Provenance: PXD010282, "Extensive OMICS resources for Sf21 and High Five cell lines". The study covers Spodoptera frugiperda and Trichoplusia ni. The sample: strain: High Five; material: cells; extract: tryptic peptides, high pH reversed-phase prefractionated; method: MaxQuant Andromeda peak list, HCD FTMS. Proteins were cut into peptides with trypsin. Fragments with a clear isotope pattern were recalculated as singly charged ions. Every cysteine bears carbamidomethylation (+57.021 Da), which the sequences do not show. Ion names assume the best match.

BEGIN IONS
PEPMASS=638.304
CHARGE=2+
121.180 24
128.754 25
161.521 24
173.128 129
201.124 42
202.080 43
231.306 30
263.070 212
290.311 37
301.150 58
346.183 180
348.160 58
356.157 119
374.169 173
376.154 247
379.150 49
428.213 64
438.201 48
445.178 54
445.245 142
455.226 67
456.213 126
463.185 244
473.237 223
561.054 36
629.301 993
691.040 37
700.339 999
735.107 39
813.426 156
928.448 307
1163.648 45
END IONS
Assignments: 173.13 (a2+); 201.12 (b2+); 263.07 (internal M(+15.99)D); 346.18 (y3+); 348.16 (b3+); 376.15 (internal LM(+15.99)D); 445.18 (b4-H2O+); 456.21 (y9-NH3++); 463.19 (b4+); 629.30 (y6+); 700.34 (y7+); 813.43 (y8+); 928.45 (y9+)
Top candidate: SLM(+15.99)DIAPADNGR (prob. 99%)
PTMs: oxidation on M3; Chemical formula: C51H86N16O20S; Share of listed intensity explained: 74%; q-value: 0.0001